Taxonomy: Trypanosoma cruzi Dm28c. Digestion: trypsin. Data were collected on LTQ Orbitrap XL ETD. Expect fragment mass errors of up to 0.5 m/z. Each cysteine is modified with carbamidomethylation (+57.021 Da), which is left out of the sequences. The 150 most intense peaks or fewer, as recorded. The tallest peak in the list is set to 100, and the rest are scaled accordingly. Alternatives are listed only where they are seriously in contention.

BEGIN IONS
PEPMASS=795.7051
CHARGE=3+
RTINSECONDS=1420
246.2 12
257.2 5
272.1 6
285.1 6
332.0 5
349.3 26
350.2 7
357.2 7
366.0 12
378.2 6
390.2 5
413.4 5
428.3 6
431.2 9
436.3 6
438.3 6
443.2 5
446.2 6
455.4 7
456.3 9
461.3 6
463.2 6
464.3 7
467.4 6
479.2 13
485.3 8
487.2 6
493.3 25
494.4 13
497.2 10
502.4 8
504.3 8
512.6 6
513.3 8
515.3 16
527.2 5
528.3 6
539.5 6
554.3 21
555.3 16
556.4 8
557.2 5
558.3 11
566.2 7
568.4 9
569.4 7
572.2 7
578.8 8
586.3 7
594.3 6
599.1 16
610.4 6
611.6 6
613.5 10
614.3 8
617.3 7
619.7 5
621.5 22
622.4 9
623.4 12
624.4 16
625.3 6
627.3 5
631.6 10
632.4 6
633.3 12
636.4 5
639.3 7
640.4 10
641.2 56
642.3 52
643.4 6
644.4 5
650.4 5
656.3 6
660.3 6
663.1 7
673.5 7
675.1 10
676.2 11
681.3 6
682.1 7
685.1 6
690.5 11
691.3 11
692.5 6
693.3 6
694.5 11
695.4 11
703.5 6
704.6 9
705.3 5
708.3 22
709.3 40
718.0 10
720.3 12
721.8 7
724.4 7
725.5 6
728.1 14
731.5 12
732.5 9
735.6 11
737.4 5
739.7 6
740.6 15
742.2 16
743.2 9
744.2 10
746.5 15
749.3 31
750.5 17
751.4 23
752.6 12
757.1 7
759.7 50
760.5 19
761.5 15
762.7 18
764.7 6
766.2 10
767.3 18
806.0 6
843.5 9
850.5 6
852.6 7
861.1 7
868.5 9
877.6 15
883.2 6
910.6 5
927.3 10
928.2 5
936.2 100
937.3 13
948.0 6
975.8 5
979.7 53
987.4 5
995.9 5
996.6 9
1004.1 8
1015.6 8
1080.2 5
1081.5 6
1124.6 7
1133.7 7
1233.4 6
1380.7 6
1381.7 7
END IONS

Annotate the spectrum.
357.2 is b4, 428.3 is b5, 436.3 is y4, 493.3 is y5, 515.3 is b6, 594.3 is b7-18, 621.5 is y6, 622.4 is y6 13C, 631.6 is y11^2, 695.4 is y12^2, 731.5 is y7-18, 749.3 is y7, 750.5 is y7 13C, 759.7 is y13^2, 850.5 is b9-18, 868.5 is b9, 877.6 is y8, 936.2 is y16^2, 979.7 is y17^2, 996.6 is b10, 1004.1 is b19^2, 1124.6 is b11, 1380.7 is b13

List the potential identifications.
NGGQASPQQQQQQQQQQGGFGR 0.99

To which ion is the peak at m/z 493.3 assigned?
m/z 493.3 represents y5, namely the last 5 residues (GGFGR), charge 1+.